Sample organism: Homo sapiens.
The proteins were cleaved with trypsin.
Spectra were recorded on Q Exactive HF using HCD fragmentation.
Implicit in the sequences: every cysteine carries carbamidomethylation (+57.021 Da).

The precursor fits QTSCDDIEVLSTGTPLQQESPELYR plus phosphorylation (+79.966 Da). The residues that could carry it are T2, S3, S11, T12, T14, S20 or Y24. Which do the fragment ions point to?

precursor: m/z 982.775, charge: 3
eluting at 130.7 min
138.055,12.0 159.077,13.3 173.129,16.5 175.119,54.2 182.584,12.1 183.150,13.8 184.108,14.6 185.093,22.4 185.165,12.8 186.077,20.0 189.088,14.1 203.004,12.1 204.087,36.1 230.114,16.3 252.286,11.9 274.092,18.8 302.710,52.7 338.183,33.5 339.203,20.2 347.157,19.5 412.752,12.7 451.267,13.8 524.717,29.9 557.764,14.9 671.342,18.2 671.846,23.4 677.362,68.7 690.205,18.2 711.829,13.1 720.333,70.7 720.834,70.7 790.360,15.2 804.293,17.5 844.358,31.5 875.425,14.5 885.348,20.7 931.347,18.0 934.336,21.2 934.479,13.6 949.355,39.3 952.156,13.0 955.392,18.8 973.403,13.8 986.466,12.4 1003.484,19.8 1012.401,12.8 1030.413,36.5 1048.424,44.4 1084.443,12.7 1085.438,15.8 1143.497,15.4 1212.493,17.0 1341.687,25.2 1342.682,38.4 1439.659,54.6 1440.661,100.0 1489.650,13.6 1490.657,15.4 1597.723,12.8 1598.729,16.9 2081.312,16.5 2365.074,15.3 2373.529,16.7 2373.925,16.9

Result: site S20, QTSCDDIEVLSTGTPLQQES(+79.97)PELYR. y2 at 338.183, y3 at 451.267 and y5 at 677.362: consistent with S20, not with Y24. It is S20, and not T14, that fits y11 2+ at 720.333, y6 at 844.358 and y11 at 1439.659. Compatible with y11 2+ at 720.333, y6 at 844.358 and y11 at 1439.659: S20. Not compatible: T12.

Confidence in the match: firm
Peak assignments: y1 at 175.119 | y2 at 338.183 | y3 at 451.267 | y5 at 677.362 | y6 at 844.358 | y7 at 973.403 | y11 at 1439.659 | y11 2+ at 720.333 | y13 at 1597.723 | b2 at 230.114 | b8 at 949.355 | b9 at 1048.424 | y7-H3PO4 at 875.425 | y7-H2O at 955.392 | y8-H3PO4 at 1003.484 | y8-NH3 at 1084.443 | y9-NH3 at 1212.493 | y11-H3PO4 at 1341.687 | y11-H3PO4 2+ at 671.342 | y13-H2O 2+ at 790.360 | b6-NH3 at 690.205 | b8-H2O at 931.347 | b9-H2O at 1030.413 | b10-H2O at 1143.497 | b14-H2O at 1489.650 | internal TG at 159.077 | internal TS at 189.088 | internal PLQ at 339.203 | internal STGT at 347.157 | y11-H3PO4 2+ M+1 at 671.846 | y11 2+ M+1 at 720.834 | y8-NH3 M+1 at 1085.438 | y11-H3PO4 M+1 at 1342.682 | b14-H2O M+1 at 1490.657 | y13 M+1 at 1598.729